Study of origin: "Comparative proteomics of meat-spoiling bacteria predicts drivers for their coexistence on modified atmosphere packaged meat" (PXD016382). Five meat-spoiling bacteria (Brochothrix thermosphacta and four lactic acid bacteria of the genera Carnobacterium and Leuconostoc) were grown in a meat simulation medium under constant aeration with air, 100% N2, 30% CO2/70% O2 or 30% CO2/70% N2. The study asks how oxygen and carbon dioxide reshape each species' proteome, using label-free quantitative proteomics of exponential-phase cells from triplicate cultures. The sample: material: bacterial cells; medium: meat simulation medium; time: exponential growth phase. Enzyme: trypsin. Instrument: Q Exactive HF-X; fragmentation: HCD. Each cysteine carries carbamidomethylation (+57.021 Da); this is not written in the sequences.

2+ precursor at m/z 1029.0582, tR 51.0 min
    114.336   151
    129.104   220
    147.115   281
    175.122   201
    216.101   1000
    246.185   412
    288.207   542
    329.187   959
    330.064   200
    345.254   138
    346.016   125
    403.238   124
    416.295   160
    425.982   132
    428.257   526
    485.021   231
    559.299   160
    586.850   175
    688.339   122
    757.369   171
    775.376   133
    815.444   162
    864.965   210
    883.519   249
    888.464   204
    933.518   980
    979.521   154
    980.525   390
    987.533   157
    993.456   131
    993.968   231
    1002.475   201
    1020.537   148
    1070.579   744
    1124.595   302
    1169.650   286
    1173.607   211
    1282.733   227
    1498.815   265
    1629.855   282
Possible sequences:
* SQIVMSELVHPEYQAVVK 99%
Modified residues: none | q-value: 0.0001 | Protein's organism: Brochothrix thermosphacta | Observed mass: 2056.102 Da | Order taken from the database: S1-Q2, S6-E7, P11-Q14
Explained peaks:
129.10 y1-18
147.12 y1
216.10 b2
246.19 y2
329.19 b3
345.25 y3
416.30 y4
428.26 b4
559.30 b5
688.34 int(PEYQAV)
775.38 b7
864.97 y15^2+
888.46 b8
933.52 y8
987.53 b9
1020.54 prec-17^2+
1070.58 y9
1124.60 b10
1169.65 y10
1282.73 y11
1498.82 y13
1629.86 y14